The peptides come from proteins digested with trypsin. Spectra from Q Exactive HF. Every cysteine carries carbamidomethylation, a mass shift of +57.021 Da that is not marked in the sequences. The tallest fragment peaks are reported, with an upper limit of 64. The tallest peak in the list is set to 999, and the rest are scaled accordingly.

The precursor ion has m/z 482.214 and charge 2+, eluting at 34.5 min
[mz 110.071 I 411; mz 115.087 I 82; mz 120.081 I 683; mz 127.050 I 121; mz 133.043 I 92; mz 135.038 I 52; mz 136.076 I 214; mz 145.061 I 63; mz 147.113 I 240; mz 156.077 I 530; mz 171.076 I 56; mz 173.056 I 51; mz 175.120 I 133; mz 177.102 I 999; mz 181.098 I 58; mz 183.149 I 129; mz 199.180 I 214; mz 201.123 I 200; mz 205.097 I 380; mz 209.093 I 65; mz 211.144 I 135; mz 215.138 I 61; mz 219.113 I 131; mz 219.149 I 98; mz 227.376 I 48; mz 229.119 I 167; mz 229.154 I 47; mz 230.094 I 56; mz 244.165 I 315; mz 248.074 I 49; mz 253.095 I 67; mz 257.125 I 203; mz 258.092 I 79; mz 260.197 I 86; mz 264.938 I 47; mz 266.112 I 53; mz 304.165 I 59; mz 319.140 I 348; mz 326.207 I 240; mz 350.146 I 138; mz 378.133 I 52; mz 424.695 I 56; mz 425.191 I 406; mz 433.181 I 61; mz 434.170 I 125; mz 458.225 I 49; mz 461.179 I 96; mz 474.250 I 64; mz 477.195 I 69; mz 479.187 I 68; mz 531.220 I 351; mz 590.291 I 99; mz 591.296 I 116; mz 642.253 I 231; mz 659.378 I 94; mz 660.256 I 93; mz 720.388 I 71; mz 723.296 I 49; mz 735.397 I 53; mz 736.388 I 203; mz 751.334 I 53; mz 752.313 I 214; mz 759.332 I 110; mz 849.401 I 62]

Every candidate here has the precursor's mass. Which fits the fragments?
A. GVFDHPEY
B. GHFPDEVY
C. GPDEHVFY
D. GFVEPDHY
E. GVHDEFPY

GFVEPDHY, choice D.

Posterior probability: 0.98
Peak labels:
110.071 imm(H)
120.081 imm(F)
136.076 imm(Y)
177.102 a2
201.123 VE-CO internal
205.097 b2
229.119 VE internal
253.095 DH internal
266.112 y4++
304.165 b3
319.140 y2
350.146 PDH internal
434.170 y3
479.187 EPDH internal
531.220 y4
642.253 y5-H2O
660.256 y5
759.332 y6